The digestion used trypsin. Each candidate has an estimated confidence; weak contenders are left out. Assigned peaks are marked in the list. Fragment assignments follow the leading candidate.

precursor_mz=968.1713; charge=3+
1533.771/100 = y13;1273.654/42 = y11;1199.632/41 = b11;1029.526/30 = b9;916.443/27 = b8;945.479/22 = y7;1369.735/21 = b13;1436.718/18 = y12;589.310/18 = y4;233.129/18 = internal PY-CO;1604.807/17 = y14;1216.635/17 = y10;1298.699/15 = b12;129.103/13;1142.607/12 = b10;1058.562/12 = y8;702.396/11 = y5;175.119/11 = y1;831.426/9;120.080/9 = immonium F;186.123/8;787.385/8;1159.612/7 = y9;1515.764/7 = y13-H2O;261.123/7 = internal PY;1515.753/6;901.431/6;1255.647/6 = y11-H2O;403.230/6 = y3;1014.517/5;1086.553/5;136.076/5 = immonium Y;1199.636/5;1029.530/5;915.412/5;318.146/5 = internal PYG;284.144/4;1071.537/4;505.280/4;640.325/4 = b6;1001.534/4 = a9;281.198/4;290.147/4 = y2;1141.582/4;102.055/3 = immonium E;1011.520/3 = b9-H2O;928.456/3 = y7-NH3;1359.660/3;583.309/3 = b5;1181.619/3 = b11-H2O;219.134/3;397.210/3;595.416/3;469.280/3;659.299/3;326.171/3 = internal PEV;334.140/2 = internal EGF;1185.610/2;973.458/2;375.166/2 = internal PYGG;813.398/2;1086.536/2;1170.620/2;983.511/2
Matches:
1) KPEVEGFELLGVAPYGGTLNEIWLDR | very strong, 99%
Modifications: none; Formula: C134H204N32O40; Calculated monoisotopic mass: 2901.4913 Da; Mass error: +0.3 ppm; Bond coverage: 19 of 25; Order not shown by the fragments: K1-E5, F7-E8, N20-E21